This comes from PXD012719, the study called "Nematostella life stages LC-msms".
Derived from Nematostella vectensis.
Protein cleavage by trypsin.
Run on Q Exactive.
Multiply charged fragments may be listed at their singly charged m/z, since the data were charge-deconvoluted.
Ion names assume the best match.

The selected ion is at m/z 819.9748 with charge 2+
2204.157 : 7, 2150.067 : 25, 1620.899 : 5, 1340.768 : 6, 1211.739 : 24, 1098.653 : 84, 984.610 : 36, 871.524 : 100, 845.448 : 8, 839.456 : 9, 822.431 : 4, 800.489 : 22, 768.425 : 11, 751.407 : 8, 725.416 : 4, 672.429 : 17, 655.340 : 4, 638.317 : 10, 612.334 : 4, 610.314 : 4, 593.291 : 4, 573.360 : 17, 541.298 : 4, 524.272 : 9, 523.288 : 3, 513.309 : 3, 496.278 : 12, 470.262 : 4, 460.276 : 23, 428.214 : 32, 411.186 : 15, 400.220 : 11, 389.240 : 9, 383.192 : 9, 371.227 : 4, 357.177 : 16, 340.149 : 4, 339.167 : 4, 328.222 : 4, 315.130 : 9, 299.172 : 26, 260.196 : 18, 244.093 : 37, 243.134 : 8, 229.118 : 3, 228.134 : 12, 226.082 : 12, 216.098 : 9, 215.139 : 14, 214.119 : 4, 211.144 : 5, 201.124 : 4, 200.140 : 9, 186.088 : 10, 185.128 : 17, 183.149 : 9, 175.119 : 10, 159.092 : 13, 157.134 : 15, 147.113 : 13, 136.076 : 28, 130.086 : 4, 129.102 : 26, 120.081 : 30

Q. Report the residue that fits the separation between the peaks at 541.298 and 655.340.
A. The separation is 114.042, consistent with asparagine (N) at residue mass 114.043.

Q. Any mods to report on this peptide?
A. Nope.

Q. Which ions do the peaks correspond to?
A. 147.113 [y1+], 260.196 [y2+], 389.240 [y3+], 460.276 [y4+], 573.360 [y5+], 672.429 [y6+], 800.489 [y7+], 871.524 [y8+], 984.610 [y9+], 1098.653 [y10+], 1211.739 [y11+], 1340.768 [y12+], 185.128 [b2+], 299.172 [b3+], 428.214 [b4+], 541.298 [b5+], 655.340 [b6+], 768.425 [b7+], 839.456 [b8+], 129.102 [y1-H2O+], 130.086 [y1-NH3+], 371.227 [y3-H2O+], 411.186 [b4-NH3+], 523.288 [b5-H2O+], 524.272 [b5-NH3+], 638.317 [b6-NH3+], 822.431 [b8-NH3+], 157.134 [a2+], 400.220 [a4+], 186.088 [int AN], 200.140 [int LN-CO], 215.139 [int EL-CO], 216.098 [int NE-CO], 226.082 [int NE-H2O], 228.134 [int LN], 243.134 [int EL], 244.093 [int NE], 315.130 [int ANE], 339.167 [int NEL-H2O], 357.177 [int NEL], 470.262 [int ELNI]

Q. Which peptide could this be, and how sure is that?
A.
* LANELNIAQVLAELK: 99%

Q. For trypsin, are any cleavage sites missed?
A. There are none.

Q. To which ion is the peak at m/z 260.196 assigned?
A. The signal at m/z 260.196 is annotated y2+: the last 2 residues (LK), charge 1+.

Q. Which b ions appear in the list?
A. b2, b3, b4, b5, b6, b7 and b8.